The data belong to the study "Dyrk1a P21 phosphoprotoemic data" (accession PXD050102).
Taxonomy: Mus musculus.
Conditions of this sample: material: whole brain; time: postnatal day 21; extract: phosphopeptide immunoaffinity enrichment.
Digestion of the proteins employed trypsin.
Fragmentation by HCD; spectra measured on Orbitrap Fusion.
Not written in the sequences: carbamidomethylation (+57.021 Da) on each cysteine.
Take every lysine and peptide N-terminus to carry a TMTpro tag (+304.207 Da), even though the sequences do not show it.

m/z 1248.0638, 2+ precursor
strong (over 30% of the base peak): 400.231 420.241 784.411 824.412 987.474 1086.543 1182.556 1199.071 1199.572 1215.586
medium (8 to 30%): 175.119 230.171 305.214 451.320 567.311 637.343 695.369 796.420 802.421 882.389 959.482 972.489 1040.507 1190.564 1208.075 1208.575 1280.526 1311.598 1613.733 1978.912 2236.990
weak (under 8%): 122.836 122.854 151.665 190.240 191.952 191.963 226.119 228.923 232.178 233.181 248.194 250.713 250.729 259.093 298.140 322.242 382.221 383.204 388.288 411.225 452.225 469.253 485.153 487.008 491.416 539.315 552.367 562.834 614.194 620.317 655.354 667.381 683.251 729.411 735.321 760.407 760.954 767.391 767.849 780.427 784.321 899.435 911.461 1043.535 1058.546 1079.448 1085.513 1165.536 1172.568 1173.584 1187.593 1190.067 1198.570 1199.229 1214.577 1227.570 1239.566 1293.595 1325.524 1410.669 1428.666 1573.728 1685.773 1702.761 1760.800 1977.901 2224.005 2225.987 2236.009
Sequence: DFQEYVEPGEDFPAS[+79.9663]PQR, probability 99%
Modifications: phosphorylation on S15
Chemical formula: C102[13C]7H157N24[15N]2O39P
Calculated monoisotopic mass: 2494.1014 Da
Intensity explained: 70%
Cleavages seen: 11 of 17
Protein match: Cytoplasmic dynein 1 light intermediate chain 1 (Dync1li1, Q8R1Q8)
Measured neutral mass: 2494.113 Da
Residues the ladder does not order: P8-D11, P13-S15, P16-Q17
Explained peaks:
m/z 175.119: y1
m/z 226.119: PQ internal
m/z 305.214: cleaved tag
m/z 382.221: y3-H2O
m/z 383.204: y3-NH3
m/z 400.231: y3
m/z 420.241: b1
m/z 469.253: y4-H3PO4
m/z 539.315: a2
m/z 567.311: b2
m/z 637.343: y6-H3PO4
m/z 667.381: a3
m/z 695.369: b3
m/z 735.321: y6
m/z 784.411: y7-H3PO4
m/z 796.420: a4
m/z 824.412: b4
m/z 882.389: y7
m/z 899.435: y8-H3PO4
m/z 959.482: a5
m/z 987.474: b5
m/z 1058.546: a6
m/z 1086.543: b6
m/z 1182.556: y11-H3PO4
m/z 1187.593: a7
m/z 1198.570: b7-NH3
m/z 1199.071: precursor-H3PO4^2
m/z 1199.572: precursor-H3PO4^2+i
m/z 1215.586: b7
m/z 1280.526: y11
m/z 1311.598: y12-H3PO4
m/z 1410.669: y13-H3PO4
m/z 1573.728: y14-H3PO4
m/z 1613.733: b11
m/z 1702.761: y15-H3PO4
m/z 1760.800: b12
m/z 1977.901: y17-H3PO4
m/z 1978.912: y17-H3PO4+i